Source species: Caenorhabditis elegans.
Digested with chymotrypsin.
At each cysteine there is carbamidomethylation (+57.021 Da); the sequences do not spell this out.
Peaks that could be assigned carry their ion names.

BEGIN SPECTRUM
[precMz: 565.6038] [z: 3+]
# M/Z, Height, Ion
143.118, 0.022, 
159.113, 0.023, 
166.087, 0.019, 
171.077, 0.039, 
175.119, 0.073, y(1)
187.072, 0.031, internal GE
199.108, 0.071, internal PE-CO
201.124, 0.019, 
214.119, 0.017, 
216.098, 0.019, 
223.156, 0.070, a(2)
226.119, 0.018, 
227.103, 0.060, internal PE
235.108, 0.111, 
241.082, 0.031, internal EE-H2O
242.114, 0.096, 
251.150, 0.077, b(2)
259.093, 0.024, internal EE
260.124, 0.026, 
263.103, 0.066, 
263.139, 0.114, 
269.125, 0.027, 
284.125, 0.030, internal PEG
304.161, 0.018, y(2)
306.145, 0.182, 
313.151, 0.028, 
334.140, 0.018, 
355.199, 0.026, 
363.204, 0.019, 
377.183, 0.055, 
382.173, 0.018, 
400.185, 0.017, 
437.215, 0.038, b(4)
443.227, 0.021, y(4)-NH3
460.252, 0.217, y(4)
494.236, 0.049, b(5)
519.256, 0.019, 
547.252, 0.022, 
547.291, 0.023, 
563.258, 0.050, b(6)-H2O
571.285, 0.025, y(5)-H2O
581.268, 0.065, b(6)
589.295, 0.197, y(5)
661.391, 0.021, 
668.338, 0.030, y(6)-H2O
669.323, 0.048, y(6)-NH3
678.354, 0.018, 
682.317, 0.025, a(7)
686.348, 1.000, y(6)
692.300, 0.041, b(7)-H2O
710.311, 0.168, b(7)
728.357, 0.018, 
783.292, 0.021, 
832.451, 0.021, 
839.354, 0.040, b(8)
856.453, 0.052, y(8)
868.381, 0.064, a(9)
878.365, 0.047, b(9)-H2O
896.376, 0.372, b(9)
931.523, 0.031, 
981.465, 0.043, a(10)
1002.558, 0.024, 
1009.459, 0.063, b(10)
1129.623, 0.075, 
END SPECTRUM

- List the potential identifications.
  HIGEGSEEGLPEGVER
Reliability: confident

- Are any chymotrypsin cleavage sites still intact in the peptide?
  Missed sites: 0.

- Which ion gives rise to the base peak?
  mz=686.348; ion=y(6); description=the last 6 residues (PEGVER), charge 1+

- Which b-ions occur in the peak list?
  b2, b4, b5, b6, b7, b8, b9 and b10.